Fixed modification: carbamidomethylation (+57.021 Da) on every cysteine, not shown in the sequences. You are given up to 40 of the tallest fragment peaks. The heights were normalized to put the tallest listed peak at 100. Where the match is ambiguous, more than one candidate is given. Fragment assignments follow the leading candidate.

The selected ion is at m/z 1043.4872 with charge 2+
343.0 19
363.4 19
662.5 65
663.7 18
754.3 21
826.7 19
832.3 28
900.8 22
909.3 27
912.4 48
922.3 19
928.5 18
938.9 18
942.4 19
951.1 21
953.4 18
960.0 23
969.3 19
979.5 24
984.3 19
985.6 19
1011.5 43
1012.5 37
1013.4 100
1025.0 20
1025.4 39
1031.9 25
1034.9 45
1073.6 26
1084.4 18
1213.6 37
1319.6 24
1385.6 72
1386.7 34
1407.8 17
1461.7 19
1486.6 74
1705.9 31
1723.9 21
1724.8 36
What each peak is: 363.4 is y(3), 662.5 is y(6), 912.4 is y(8), 1013.4 is y(9), 1034.9 is precursor-H2O++, 1073.6 is b(11), 1084.4 is y(10), 1213.6 is y(11), 1385.6 is y(13), 1386.7 is y(13) isotope, 1486.6 is y(14), 1705.9 is b(17)-H2O, 1723.9 is b(17)
ID: SVVQSVTGDEATSYGEISEK - highly likely
PTMs: none
Chemical formula: C87H140N22O37
Precursor error: -7.2 ppm
Explained intensity: 48%
Taxon: Prymnesium parvum
Order taken from the database: S1-V6, G8-D9, S13-Y14, G15-I17, S18-K20

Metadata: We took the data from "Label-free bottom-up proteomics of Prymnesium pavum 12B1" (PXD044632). The material is from Prymnesium parvum. Experimental condition: strain: 12B1; material: lyophilized cell pellet; extract: tryptic peptides (urea/SDS lysate). Digestion: trypsin. Spectra were recorded on Orbitrap Fusion using CID fragmentation. The fragment scans are low resolution (about ±0.5 m/z).